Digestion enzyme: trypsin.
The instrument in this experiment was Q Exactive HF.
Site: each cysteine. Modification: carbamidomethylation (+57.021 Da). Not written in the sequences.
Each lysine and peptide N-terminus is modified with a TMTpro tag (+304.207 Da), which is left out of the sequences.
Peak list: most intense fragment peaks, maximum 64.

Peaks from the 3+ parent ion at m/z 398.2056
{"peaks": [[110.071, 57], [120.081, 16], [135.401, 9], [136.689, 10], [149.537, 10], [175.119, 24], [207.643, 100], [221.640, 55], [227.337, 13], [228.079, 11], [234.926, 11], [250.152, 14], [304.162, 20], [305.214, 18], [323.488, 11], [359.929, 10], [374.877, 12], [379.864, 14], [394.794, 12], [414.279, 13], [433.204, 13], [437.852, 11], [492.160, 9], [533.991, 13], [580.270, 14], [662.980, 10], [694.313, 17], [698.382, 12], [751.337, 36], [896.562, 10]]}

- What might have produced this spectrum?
  HGNFEER (almost certain)

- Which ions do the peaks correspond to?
  y1 175.119 | y2 304.162 | y3 433.204 | y4 580.270 | y5 694.313 | y6 751.337 | b1++ 221.640 | b2++ 250.152 | a1 414.279 | imm. H 110.071 | imm. F 120.081 | whole tag 305.214